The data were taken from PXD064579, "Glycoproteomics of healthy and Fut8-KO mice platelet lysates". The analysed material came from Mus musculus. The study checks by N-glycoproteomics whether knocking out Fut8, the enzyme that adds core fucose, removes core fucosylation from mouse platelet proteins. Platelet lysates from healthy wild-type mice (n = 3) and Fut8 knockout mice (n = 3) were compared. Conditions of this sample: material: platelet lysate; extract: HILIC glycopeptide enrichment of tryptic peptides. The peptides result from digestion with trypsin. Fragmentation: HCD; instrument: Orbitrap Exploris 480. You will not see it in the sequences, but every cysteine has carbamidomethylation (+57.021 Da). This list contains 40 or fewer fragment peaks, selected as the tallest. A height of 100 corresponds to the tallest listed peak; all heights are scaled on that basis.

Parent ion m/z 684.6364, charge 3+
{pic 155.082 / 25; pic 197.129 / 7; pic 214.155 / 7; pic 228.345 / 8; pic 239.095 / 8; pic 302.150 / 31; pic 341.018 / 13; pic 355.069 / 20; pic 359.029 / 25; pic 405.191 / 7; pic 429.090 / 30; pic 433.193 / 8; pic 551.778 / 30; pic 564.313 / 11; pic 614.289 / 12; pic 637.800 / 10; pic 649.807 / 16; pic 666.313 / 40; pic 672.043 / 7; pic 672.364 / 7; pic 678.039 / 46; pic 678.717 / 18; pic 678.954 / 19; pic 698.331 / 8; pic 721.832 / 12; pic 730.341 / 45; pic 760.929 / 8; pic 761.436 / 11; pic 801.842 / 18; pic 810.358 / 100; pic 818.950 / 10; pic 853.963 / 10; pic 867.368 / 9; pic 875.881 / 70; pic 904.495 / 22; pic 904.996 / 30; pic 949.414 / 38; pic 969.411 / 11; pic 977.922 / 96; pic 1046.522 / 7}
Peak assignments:
mz,ion
810.358,y15²⁺
977.922,y18²⁺
875.881,y16²⁺
730.341,y14²⁺
666.313,y13²⁺
949.414,y17²⁺
302.150,b3
551.778,y10²⁺
155.082,b2
678.954,precursor-NH3³⁺
801.842,y15-NH3²⁺
721.832,y14-NH3²⁺
969.411,y18-NH3²⁺
637.800,y12²⁺
867.368,y16-NH3²⁺
433.193,b4
698.331,y7
Match: PGFMCQGGDFTRHNGTGGR (0.99)
Mods: only the fixed ones
Molecular formula: C84H126N30O27S2
Calculated mass: 2050.8850 Da
Share of listed intensity explained: 63%
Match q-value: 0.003
Measured neutral mass: 2050.887 Da
Termini: one end was not made by the enzyme